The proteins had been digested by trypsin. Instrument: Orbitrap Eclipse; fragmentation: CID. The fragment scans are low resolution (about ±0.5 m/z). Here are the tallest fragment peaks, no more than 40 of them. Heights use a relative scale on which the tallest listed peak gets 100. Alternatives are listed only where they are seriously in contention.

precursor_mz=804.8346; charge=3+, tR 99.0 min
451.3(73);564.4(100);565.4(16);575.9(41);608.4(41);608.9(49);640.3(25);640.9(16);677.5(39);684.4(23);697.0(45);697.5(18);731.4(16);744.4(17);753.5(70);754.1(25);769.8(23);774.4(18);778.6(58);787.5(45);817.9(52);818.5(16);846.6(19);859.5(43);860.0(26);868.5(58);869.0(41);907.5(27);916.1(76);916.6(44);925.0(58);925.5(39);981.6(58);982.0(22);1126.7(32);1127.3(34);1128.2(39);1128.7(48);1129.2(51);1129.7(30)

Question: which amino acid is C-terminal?
Lysine [K].

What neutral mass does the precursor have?
The m/z less the proton mass (1.00728), all multiplied by 3, is 2411.482 Da.

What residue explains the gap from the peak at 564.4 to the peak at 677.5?
The residue mass of leucine or isoleucine (L/I) is 113.1, which matches the gap of 113.1.

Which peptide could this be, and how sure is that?
* (+304.21)-GK(+304.21)LQDELLETLLK(+304.21): 0.99

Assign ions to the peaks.
y2 = 564.4, y1 = 451.3, y10²⁺ or b8²⁺ = 753.5, b11²⁺ = 925.0, b12²⁺ = 981.6, b10²⁺ = 868.5, y4 = 778.6, b9²⁺ = 817.9, b7²⁺ = 697.0, b5²⁺ = 575.9, y3 = 677.5, y5 or b3 = 907.5, b10-H2O²⁺ or b10-NH3²⁺ = 860.0, b6²⁺ = 640.3, y10-H2O²⁺ or b8-H2O²⁺ = 744.4, y2 M+1 = 565.4

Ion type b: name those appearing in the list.
b5, b6, b7, b9, b10, b11 and b12.

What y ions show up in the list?
y1, y2, y3 and y4.

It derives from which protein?
Luciferase-like domain-containing protein (KY5_5762c, A0A291QG57), residues 128 to 140.